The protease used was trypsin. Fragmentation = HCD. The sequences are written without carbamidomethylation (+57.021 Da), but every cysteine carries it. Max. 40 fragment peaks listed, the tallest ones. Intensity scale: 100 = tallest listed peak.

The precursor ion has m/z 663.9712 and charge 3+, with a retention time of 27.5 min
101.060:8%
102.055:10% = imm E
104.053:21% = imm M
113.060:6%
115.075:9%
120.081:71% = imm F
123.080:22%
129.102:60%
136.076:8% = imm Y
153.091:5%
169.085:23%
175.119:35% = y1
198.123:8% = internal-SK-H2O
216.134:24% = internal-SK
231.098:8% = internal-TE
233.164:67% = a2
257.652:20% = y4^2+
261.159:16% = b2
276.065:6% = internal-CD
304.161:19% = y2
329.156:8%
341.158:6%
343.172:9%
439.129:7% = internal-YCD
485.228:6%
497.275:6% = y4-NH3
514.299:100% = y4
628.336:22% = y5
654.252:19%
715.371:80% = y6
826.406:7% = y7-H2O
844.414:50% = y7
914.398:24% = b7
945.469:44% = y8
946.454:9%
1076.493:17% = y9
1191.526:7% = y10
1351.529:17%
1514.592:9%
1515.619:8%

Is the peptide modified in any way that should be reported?
No, nothing to report.

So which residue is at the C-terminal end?
Arginine [R].

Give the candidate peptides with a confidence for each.
IFSKYCDMTESNPLER, 0.99

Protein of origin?
Cysteine-rich secretory protein 1 (CRISP1, P54107), residues 77 to 92.

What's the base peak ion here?
m/z 514.299 = y4; the last 4 residues (PLER), charge 1+.

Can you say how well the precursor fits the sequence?
The calculated m/z is 663.9730, so the error is -2.7 ppm.